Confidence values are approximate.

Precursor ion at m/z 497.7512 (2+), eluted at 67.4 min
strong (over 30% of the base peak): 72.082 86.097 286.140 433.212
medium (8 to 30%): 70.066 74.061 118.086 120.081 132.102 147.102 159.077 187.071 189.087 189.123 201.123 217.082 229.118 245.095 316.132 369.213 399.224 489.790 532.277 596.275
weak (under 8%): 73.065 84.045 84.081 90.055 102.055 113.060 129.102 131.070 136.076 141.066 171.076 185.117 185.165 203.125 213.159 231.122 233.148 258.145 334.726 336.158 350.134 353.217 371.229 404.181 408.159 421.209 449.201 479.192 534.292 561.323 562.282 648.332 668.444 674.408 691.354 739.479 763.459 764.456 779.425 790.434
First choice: ADVIYPM(+15.99)AV 99%
Modified residues: oxidation on M7 | Formula: C45H71N9O14S | Precursor mass error: +3.7 ppm | Share of listed intensity explained: 62% | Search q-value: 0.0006
Assigned peaks: imm P (70.066) | imm V (72.082) | imm L/I (86.097) | y1 (118.086) | imm Y (136.076) | a2 (159.077) | int VI-CO (185.165) | b2 (187.071) | y2 (189.123) | int VI (213.159) | int PM(+15.99) (245.095) | a3 (258.145) | b3 (286.140) | int PM(+15.99)A (316.132) | y3 (336.158) | y4-CH4SO (369.213) | a4 (371.229) | b4 (399.224) | int YPM(+15.99) (408.159) | y4 (433.212) | y5-CH4SO (532.277) | a5 (534.292) | b5 (562.282) | y5 (596.275)

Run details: The sample was prepared from Homo sapiens. The sample: strain: HMy2.C1R transfected with HLA-B*40:02; material: B lymphoblastoid cells; extract: HLA class I-bound peptides (W6/32 immunoaffinity, acid elution). Protease digestion: not performed. Fragmentation was carried out by HCD, with Q Exactive as the instrument.